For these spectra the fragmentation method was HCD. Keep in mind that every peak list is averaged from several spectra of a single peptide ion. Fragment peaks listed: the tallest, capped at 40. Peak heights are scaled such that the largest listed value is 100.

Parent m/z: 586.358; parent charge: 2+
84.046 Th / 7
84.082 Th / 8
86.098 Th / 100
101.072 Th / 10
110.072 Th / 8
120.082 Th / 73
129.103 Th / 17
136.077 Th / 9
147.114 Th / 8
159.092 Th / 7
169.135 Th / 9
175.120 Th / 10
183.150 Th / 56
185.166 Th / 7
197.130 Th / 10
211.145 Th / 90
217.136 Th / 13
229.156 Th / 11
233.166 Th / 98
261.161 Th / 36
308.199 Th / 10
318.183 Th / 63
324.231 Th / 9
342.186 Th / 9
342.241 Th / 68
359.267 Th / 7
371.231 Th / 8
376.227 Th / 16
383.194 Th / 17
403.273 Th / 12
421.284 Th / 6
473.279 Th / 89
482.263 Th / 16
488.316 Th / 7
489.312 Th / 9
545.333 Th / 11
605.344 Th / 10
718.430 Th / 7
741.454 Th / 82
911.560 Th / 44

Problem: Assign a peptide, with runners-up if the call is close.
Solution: FIGLPVGEVLK
Conf.: 99%

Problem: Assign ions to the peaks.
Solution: 86.098 [imm L/I]; 233.166 [a(2)]; 211.145 [int(LP)]; 741.454 [y(7)]; 120.082 [imm F]; 342.241 [y(3)-NH3]; 318.183 [b(3)]; 183.150 [int(LP-CO)]; 911.560 [y(9)]; 261.161 [b(2)]; 383.194 [int(PVGE)]; 129.103 [y(1)-H2O]; 482.263 [int(PVGEV)]; 545.333 [y(5)]; 197.130 [int(PV)]; 169.135 [int(PV-CO)]; 84.082 [imm K-NH3]; 371.231 [y(7)^2]; 147.114 [y(1)]; 84.046 [imm E-H2O]; 488.316 [y(4)]; 359.267 [y(3)]

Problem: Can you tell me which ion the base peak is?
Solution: Identity of m/z 86.098: imm L/I - the immonium ion of leucine or isoleucine.

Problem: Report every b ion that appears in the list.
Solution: b2 and b3.